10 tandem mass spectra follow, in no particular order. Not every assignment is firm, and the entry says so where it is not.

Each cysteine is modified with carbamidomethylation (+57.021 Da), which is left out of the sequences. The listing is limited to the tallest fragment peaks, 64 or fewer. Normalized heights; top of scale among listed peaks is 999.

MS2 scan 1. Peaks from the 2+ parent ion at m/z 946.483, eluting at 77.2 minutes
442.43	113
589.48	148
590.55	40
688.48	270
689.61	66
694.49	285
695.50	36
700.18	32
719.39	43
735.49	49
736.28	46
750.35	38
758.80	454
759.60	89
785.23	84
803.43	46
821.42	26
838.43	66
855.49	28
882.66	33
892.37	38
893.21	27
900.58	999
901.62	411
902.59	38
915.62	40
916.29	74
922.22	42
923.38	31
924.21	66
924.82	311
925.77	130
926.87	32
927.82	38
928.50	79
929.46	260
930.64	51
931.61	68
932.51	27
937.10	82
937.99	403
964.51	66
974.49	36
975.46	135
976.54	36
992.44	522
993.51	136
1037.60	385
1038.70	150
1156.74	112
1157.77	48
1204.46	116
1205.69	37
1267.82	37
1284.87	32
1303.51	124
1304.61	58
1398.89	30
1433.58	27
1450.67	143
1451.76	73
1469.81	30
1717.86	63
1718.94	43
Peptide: YCVANQLHPDVFPAVR(+6)
Est. probability: 35%
Alternatives: none of these 65%
Fragment matches: y6+ 694.49 | y10+ 1156.74 | y11+ 1284.87 | y12+ 1398.89 | y12++ 700.18 | y13+ 1469.81 | y13++ 735.49 | y14++ 785.23 | y11-NH3+ 1267.82 | b6-NH3+ 719.39 | a7+ 821.42 | y6+ M+1 695.50 | y10+ M+1 1157.77

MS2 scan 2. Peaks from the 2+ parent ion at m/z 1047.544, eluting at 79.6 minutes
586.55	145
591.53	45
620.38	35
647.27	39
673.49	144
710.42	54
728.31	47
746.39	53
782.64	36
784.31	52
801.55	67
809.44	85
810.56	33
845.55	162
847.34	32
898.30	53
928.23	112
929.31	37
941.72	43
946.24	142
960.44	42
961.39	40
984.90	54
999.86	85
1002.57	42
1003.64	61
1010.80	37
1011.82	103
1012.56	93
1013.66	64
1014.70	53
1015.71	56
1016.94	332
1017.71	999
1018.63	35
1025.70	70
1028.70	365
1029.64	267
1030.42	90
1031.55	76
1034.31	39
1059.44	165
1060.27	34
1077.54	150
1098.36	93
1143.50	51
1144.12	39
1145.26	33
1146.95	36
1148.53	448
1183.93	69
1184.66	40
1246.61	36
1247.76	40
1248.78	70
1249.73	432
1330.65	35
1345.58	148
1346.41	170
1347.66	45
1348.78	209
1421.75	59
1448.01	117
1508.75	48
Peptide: GVCASTAVVTMPLQSPVTNR(+6)
Est. probability: 90%
Alternatives: none in contention
Formula: C81[13C]6H150N26O29S2
Matched intensity: 41%
Protein match: Biotin--protein ligase (BPL1, P48445)
Fragment matches: y9+ 1017.71 | y10+ 1148.53 | y11+ 1249.73 | y12+ 1348.78 | y13+ 1448.01 | b7+ 647.27 | b8+ 746.39 | b9+ 845.55 | b11+ 1077.54 | b8-H2O+ 728.31 | b11-H2O+ 1059.44 | y9+ M+1 1018.63 | b11-H2O+ M+1 1060.27

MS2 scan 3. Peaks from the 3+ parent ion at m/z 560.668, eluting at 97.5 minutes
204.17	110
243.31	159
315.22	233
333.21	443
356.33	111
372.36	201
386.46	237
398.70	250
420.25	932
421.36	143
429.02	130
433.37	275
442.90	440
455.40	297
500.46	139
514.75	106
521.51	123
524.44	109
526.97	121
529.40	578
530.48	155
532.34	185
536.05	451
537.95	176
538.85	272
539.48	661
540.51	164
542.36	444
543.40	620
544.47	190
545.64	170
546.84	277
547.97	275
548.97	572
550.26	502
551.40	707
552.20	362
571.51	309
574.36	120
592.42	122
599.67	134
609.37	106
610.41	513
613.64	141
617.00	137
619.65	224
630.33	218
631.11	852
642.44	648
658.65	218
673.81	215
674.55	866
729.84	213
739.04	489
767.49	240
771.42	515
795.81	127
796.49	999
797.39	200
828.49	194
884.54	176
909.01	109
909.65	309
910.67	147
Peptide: GGK(+6)PAQLIIWALSEGK(+6)
Est. probability: 80%
Alternatives: none of these 20%
Fragment matches: y5+ 539.48 | y6+ 610.41 | y7+ 796.49 | y8+ 909.65 | y8++ 455.40 | b8+ 771.42 | b8++ 386.46 | b9+ 884.54 | b9++ 442.90 | b10++ 536.05 | b11++ 571.51 | y6-H2O+ 592.42 | y5+ M+1 540.51 | y7+ M+1 797.39 | y8+ M+1 910.67

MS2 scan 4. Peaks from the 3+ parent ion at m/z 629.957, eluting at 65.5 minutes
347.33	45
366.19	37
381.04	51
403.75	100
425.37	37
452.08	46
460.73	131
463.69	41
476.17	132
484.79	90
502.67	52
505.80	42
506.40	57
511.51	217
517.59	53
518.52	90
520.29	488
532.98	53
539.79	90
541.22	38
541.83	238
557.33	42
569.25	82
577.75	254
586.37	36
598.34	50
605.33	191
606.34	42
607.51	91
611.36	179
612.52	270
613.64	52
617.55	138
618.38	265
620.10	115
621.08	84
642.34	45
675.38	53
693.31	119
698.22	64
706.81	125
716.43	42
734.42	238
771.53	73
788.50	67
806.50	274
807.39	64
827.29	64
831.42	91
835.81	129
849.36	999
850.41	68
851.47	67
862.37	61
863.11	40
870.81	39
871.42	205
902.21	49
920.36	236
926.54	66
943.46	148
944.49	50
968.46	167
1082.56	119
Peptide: EHVPDDINLDEEEEAK(+6)
Est. probability: 85%
Alternatives: none of these 15%
Formula: C72[13C]6H120N20O34
Matched intensity: 24%
Protein match: Mitochondrial distribution and morphology protein 38 (MDM38, Q08179)
Fragment matches: y5+ 611.36 | y8+ 968.46 | y8++ 484.79 | y9+ 1082.56 | y9++ 541.83 | y10++ 598.34 | b3+ 366.19 | b6+ 693.31 | b6++ 347.33 | b7+ 806.50 | b7++ 403.75 | b8+ 920.36 | b8++ 460.73 | b6-H2O+ 675.38 | b7+ M+1 807.39

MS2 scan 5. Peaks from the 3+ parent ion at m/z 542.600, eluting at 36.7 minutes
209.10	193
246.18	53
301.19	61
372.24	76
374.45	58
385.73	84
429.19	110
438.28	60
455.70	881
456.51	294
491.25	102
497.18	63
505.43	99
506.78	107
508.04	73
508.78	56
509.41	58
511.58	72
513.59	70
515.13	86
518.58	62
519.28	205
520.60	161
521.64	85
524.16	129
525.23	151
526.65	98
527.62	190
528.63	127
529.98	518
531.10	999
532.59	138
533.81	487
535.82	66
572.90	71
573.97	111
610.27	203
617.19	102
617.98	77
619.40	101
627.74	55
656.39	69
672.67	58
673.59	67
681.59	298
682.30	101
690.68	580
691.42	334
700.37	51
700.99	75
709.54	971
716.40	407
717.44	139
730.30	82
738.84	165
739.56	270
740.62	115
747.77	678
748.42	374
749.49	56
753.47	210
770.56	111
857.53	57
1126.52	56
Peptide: AHYQTDYHLMNVK(+6)
Est. probability: 99%
Alternatives: none in contention
Formula: C66[13C]6H106N20O21S
Matched intensity: 29%
Protein match: tRNA endonuclease VMS1 (VMS1, Q04311)
Fragment matches: y4+ 497.18 | y5+ 610.27 | y6++ 374.45 | y7++ 455.70 | y9+ 1126.52 | y10++ 627.74 | y11++ 709.54 | y12+++ 519.28 | b2+ 209.10 | b3+ 372.24 | b5++ 301.19 | b6+ 716.40 | b8++ 508.78 | y11-H2O++ 700.37 | b6+ M+1 717.44

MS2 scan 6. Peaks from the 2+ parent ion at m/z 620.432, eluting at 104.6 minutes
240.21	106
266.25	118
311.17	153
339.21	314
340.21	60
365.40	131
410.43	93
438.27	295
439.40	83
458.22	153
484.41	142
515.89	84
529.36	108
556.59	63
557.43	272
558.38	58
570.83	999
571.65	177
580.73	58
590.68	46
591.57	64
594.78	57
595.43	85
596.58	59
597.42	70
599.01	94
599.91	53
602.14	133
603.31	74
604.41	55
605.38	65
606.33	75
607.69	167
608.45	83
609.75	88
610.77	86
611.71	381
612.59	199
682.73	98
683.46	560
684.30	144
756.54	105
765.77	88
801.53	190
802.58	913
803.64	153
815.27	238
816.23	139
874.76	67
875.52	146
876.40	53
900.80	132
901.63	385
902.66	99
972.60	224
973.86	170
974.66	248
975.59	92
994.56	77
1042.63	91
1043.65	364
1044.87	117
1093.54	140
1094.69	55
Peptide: unassigned

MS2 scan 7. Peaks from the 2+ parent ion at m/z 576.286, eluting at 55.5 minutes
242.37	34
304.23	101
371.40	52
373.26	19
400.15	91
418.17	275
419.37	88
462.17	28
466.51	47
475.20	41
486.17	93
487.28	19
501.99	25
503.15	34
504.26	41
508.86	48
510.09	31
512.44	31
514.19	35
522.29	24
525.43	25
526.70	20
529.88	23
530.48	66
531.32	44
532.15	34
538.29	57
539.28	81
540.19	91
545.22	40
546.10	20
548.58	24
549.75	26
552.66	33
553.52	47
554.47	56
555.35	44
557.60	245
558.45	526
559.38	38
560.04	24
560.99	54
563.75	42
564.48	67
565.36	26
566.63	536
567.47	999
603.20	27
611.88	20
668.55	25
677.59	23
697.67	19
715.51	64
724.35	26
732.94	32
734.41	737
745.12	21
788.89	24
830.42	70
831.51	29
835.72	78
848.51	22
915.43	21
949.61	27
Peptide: not identified

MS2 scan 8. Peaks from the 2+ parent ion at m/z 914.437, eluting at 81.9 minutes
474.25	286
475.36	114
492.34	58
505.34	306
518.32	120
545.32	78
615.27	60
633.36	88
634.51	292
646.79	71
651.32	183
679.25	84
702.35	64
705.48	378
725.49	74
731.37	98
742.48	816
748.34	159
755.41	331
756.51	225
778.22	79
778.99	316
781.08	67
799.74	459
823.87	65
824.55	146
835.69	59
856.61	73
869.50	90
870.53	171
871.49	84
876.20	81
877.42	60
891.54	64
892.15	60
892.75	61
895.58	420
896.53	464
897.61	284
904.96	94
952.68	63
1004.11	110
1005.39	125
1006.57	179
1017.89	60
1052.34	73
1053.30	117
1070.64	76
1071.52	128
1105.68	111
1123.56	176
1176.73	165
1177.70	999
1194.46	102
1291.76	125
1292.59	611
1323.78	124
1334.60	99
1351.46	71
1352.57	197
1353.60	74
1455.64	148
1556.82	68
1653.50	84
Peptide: DGVTYDPQQLAEGCIR(+6)
Est. probability: 99%
Alternatives: none in contention
Formula: C70[13C]6H120N22O28S
Matched intensity: 27%
Protein match: 25S rRNA (cytosine(2278)-C(5))-methyltransferase (RCM1, P53972)
Fragment matches: y7+ 824.55 | y8+ 952.68 | y10+ 1177.70 | y11+ 1292.59 | y11++ 646.79 | y12+ 1455.64 | y13+ 1556.82 | y13++ 778.99 | b6+ 651.32 | b7+ 748.34 | b8+ 876.20 | b5-H2O+ 518.32 | b6-H2O+ 633.36

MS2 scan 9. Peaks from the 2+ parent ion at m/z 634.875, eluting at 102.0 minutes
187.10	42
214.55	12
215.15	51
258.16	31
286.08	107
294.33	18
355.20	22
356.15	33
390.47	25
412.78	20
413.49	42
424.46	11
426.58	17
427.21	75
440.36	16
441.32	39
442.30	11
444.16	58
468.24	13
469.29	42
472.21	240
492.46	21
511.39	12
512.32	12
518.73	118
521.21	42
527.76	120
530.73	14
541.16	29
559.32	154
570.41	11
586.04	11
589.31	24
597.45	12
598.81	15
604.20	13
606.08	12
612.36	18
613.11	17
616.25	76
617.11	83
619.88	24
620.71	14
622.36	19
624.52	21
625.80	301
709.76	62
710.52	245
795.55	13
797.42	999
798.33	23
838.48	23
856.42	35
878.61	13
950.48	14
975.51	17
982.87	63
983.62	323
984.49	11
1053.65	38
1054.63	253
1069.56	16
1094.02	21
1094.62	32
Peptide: TLADTGALLVYK(+4)
Est. probability: 30%
Alternatives: none of these 70%
Fragment matches: y3+ 413.49 | y6+ 710.52 | y9+ 983.62 | y9++ 492.46 | y10+ 1054.63 | y10++ 527.76 | b2+ 215.15 | b3+ 286.08 | b6+ 559.32 | b9+ 856.42 | y10-H2O++ 518.73 | b9-H2O+ 838.48 | a2+ 187.10 | a3+ 258.16 | p-H2O++ 625.80 | y9+ M+1 984.49

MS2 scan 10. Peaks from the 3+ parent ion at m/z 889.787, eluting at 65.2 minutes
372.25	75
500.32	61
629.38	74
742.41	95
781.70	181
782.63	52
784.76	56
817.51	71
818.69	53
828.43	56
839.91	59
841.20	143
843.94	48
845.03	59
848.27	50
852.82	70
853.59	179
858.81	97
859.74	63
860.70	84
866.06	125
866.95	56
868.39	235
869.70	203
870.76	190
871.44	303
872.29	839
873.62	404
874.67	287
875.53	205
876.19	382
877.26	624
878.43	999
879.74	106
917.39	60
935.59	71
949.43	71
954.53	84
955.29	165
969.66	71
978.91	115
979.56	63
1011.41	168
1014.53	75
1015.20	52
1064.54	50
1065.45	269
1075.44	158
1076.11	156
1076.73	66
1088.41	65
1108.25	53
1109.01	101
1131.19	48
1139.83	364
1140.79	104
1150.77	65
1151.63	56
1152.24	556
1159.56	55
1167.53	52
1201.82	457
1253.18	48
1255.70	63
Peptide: QHVSSTASITSGGHNDLVQIEQPQK(+6)
Est. probability: 90%
Alternatives: none in contention
Formula: C105[13C]6H181N35O41
Matched intensity: 22%
Protein match: DNA-binding protein RAP1 (RAP1, P11938)
Fragment matches: y7+ 876.19 | y15++ 828.43 | y17++ 935.59 | y18++ 978.91 | y19++ 1014.53 | y20++ 1065.45 | y21++ 1109.01 | y22++ 1152.24 | y23++ 1201.82 | b16-H2O++ or b16-NH3++ 781.70

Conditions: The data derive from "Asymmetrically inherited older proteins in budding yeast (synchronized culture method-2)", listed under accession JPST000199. In terms of species, the sample is from Saccharomyces cerevisiae. The sample was digested using trypsin. Acquisition instrument: LTQ Orbitrap. Low-resolution MS/MS; allow 0.5 m/z on fragment masses.